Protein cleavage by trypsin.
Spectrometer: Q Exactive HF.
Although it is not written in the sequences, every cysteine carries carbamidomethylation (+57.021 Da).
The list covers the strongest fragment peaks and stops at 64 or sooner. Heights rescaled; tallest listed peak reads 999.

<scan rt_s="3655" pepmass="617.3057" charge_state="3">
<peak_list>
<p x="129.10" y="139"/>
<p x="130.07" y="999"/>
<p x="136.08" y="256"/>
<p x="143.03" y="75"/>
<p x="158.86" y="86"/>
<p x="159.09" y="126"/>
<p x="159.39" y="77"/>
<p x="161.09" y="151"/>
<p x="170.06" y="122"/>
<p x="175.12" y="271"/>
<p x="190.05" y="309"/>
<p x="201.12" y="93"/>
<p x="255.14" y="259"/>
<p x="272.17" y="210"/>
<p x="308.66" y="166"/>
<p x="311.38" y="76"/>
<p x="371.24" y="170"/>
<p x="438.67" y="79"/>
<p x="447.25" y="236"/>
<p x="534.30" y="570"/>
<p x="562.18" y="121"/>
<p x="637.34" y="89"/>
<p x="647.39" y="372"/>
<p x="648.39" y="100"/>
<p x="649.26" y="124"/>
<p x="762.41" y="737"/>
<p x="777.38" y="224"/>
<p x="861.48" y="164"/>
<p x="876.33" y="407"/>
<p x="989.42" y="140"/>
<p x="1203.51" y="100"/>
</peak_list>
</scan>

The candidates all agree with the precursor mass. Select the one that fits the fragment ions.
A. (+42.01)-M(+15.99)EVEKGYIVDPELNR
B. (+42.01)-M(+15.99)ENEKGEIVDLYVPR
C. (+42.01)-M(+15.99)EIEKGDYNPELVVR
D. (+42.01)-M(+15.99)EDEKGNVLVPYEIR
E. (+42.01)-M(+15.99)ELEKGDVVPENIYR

(B)
The b and y ions that match come to 2 for A, 13 for B, 2 for C, 2 for D and 2 for E.

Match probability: 99%
Ions assigned: 136.08 is Y immonium, 175.12 is y1, 190.05 is b1, 255.14 is y2-17, 272.17 is y2, 371.24 is y3, 438.67 is b7(2+), 534.30 is y4, 562.18 is b4, 647.39 is y5, 762.41 is y6, 861.48 is y7, 876.33 is b7, 989.42 is b8, 1203.51 is b10